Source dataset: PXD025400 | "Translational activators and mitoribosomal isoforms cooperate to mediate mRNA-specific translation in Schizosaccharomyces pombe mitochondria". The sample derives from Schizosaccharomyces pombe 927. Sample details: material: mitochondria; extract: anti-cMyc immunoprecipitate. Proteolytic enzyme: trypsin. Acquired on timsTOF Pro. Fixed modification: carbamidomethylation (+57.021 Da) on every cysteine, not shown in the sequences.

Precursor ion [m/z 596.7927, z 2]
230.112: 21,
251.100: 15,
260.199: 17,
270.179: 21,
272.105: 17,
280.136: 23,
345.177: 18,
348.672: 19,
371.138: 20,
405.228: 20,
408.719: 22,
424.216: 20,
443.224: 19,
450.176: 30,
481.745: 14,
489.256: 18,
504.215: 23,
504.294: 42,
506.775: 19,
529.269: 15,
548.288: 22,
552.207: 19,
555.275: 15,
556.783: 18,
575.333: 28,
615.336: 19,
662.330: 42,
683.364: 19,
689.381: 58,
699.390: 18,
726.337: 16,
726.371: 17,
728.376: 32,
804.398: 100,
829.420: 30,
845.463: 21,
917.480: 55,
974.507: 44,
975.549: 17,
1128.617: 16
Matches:
#1 M[+15.9949]AGLDNAVMVR (99%)
PTMs: oxidation on M1
Theoretical neutral mass: 1191.5740 Da
Error: -2.7 ppm
Matched intensity: 36%
Cleavages seen: 7 of 10
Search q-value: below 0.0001
Residues whose order the peaks leave open: M1-A2, M9-R11
Identified fragments:
405.228 y3
504.215 b5
504.294 y4
575.333 y5
689.381 y6
804.398 y7
917.480 y8
974.507 y9